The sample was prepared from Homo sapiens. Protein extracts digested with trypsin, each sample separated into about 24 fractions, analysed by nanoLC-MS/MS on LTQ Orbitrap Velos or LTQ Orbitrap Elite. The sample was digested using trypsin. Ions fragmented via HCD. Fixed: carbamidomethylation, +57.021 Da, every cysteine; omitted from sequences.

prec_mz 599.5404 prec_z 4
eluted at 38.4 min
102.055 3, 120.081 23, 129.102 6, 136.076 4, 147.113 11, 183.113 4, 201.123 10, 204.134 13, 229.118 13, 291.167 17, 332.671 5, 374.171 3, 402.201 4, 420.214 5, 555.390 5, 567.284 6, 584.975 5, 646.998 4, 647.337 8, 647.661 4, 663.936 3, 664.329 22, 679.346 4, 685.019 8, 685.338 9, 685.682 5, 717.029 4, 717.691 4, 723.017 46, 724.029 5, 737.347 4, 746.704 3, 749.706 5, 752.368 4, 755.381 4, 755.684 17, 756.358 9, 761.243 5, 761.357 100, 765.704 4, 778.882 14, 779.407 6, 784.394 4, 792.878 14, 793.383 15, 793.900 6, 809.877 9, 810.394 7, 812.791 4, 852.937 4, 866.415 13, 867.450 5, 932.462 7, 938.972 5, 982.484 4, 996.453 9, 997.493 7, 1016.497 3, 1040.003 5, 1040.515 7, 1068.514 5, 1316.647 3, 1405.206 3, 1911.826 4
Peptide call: LDNNWGREERQSVFPFESGK
Match confidence: confident, 99%
Elemental formula: C105H155N31O34 | Matched intensity: 58% | Backbone bonds with an ion: 10 of 19 | Source protein: Galectin-3 (LGALS3, P17931) | Residues: 177-196 | Organism: Homo sapiens | Precursor neutral mass: 2394.132 Da | Residues whose order the peaks leave open: N3-Q11, S12-V13
Identified fragments: imm E at 102.055, imm F at 120.081, y1-H2O at 129.102, y1 at 147.113, a2 at 201.123, y2 at 204.134, b2 at 229.118, y3 at 291.167, y6²⁺ at 332.671, internal PFE at 374.171, y4-H2O at 402.201, y4 at 420.214, y5 at 567.284, y6 at 664.329, y18³⁺ at 723.017, y19³⁺ at 761.357, b13²⁺ at 792.878, y7-H2O at 793.383, b14²⁺ at 866.415, y9 at 997.493